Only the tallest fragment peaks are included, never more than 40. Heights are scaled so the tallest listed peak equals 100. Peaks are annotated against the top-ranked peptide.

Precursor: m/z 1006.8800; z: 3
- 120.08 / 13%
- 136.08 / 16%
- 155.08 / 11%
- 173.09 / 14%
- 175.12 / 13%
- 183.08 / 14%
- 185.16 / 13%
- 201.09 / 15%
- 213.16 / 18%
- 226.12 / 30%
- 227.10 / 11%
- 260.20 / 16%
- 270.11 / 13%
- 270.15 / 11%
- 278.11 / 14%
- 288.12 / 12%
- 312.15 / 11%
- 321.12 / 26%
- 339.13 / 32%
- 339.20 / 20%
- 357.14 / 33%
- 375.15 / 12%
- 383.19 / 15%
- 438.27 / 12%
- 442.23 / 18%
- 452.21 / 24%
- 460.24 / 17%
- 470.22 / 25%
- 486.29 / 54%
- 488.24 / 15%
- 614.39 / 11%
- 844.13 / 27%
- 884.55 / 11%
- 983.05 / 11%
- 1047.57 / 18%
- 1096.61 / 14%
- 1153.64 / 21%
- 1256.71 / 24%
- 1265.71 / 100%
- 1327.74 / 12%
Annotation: {"173.09": "a2", "183.08": "b2-H2O", "185.16": "internal-LV-CO", "201.09": "b2", "213.16": "internal-LV", "226.12": "internal-PQ", "227.10": "internal-PE", "260.20": "y2", "270.11": "b3-H2O", "288.12": "b3", "339.20": "internal-LPQ", "357.14": "b4-H2O", "375.15": "b4", "438.27": "internal-PQLV", "460.24": "a5", "470.22": "b5-H2O", "486.29": "y4", "488.24": "b5", "614.39": "y5", "1096.61": "y19++", "1256.71": "y22-H2O++", "1265.71": "y22++"}
Best match: EASSLPQLVEMIVDHQIETGLLKPELK picked at isotope +1, probable
Theoretical neutral mass: 3016.6155 Da; Bond coverage: 8 of 26; Organism: Homo sapiens; Observed mass: 3017.618 Da (M+1 peak)

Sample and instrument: Material from Homo sapiens was analysed. The sample: material: prostate tissue, formalin-fixed paraffin-embedded; method: Super-SILAC spike-in standard, SAX fractionation, Q Exactive; extract: whole cell protein extract, FASP digest. The proteins underwent trypsin digestion. The peptide ions were fragmented by HCD.